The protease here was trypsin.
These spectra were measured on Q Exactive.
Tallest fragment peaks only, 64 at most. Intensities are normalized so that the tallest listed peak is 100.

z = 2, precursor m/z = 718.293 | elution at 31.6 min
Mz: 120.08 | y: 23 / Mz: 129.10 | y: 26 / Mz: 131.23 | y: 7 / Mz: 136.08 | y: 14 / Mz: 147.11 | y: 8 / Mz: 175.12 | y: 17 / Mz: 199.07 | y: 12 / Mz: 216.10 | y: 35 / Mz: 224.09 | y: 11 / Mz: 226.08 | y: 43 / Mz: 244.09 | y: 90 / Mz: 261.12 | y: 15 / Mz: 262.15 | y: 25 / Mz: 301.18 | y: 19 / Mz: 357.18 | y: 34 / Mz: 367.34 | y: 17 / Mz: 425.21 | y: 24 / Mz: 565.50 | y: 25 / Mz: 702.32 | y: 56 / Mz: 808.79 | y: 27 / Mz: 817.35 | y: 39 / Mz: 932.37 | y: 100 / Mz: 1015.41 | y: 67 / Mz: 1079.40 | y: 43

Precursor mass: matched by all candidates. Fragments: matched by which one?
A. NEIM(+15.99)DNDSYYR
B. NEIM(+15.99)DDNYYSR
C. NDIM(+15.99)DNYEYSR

Candidate B. Matched b and y ion counts: 6 for A, 9 for B and 3 for C.

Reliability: very high
Ion assignments: y1 = 175.12, y2 = 262.15, y3 = 425.21, y5 = 702.32, y6 = 817.35, y7 = 932.37, y8 = 1079.40, b2 = 244.09, b3 = 357.18, y8-CH4SO = 1015.41, b2-H2O = 226.08, a2 = 216.10, internal IM(+15.99) = 261.12, imm. Y = 136.08